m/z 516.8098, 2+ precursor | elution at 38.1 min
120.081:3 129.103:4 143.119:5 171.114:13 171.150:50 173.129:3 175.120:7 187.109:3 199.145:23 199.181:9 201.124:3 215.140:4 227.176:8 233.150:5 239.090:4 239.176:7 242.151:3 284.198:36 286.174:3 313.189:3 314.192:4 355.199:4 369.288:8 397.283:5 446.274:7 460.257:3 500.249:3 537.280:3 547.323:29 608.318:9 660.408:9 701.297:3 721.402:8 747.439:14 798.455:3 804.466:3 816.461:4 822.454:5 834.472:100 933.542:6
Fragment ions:
| m/z | ion |
|---|---|
| 171.150 | a2 |
| 173.129 | int SI-CO |
| 175.120 | y1 |
| 187.109 | int VS |
| 199.145 | b2 |
| 201.124 | int SI |
| 215.140 | int IT |
| 286.174 | b3 |
| 355.199 | b4-H2O |
| 446.274 | y4 |
| 547.323 | y5 |
| 660.408 | y6 |
| 747.439 | y7 |
| 816.461 | y8-H2O |
| 834.472 | y8 |
| 933.542 | y9 |
Possible identities: {"VVSSITASLR": "99%"}
PTMs: none; Molecular formula: C44H81N13O15; Error: +7.3 ppm; Source protein: Tubulin alpha chain-like 3 (TUBAL3, A6NHL2)

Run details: Species: Homo sapiens. Fragmentation was carried out by HCD.